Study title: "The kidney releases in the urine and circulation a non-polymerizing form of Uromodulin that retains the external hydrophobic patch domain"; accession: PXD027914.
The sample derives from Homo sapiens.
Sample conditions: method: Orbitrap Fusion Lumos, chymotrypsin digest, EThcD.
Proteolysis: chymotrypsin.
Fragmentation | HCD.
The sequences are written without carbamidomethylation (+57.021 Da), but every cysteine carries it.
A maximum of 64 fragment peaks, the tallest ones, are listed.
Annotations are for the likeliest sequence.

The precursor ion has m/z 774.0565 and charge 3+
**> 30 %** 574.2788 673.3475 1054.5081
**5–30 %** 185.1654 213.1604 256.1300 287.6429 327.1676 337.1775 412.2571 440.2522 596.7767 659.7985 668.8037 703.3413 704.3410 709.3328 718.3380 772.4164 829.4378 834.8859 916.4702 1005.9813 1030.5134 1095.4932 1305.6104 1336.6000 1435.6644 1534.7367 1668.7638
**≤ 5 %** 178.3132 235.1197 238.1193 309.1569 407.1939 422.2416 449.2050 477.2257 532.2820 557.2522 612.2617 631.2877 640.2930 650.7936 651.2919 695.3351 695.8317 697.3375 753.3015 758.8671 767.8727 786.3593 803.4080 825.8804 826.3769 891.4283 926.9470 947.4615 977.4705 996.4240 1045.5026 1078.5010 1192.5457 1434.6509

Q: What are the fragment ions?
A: 185.1654 a2, 213.1604 b2, 235.1197 internal PH, 238.1193 internal PGT-H2O, 256.1300 internal PGT, 287.6429 y5++, 327.1676 internal PGTA, 337.1775 y6++, 440.2522 internal PGTAL, 477.2257 y4, 557.2522 y5-NH3, 574.2788 y5, 673.3475 y6, 703.3413 y21+++, 772.4164 y7, 786.3593 y15++, 825.8804 y16-H2O++, 826.3769 y16-NH3++, 829.4378 y8, 834.8859 y16++, 891.4283 y17++, 916.4702 y9, 926.9470 y18++, 977.4705 y19++, 1005.9813 y20++, 1030.5134 y10, 1045.5026 y21-H2O++, 1054.5081 y21++, 1305.6104 y13, 1434.6509 y14, 1668.7638 y16

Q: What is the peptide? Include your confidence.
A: LVPGTALPHEGSMNSGVVPACAR [0.99]